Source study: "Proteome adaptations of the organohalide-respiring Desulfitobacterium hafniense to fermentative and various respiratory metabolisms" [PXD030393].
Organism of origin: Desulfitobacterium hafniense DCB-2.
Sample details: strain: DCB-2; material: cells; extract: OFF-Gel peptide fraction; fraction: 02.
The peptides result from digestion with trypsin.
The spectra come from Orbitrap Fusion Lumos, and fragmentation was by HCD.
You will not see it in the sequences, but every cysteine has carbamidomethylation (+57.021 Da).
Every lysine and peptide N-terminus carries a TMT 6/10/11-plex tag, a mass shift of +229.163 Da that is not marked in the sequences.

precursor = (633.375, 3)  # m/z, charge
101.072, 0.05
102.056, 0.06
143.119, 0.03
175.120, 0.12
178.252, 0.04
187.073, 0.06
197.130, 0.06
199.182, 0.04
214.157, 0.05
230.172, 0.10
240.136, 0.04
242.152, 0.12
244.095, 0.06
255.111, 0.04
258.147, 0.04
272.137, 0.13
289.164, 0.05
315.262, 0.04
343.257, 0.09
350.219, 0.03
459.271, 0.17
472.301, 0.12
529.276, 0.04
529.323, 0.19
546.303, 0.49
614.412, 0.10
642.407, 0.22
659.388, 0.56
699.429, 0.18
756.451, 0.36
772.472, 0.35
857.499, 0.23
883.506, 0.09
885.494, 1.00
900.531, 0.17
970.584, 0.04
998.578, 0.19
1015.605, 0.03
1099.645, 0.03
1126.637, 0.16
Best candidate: IEGLGGELQIISGINR [0.99]
Elemental formula: C80[13C]4H145N22[15N]O26 | Calculated monoisotopic mass: 1897.0836 Da | Bond coverage: 14 of 15 | Protein match: Histidine kinase (Dhaf_0099, B8FY63) | Position in protein: 758-773 | Neutral mass: 1897.103 Da | Order not shown by the fragments: G13-I14
Peaks accounted for:
885.494,b(7)
659.388,y(6)
546.303,y(5)
756.451,b(6)
772.472,y(7)
857.499,a(7)
642.407,b(4)
529.323,b(3)
998.578,b(8)
699.429,b(5)
900.531,y(8)
459.271,y(4)
1126.637,b(9)
272.137,y(2)-NH3
242.152,internal LQ
472.301,b(2)
175.120,y(1)
230.172,intact tag
614.412,a(4)
883.506,y(8)-NH3
343.257,b(1)
244.095,internal GGE
102.056,immonium E
187.073,internal EG
214.157,internal LQ-CO
289.164,y(2)
101.072,immonium Q
315.262,a(1)
529.276,y(5)-NH3
258.147,internal ISG
970.584,a(8)
240.136,internal ISG-H2O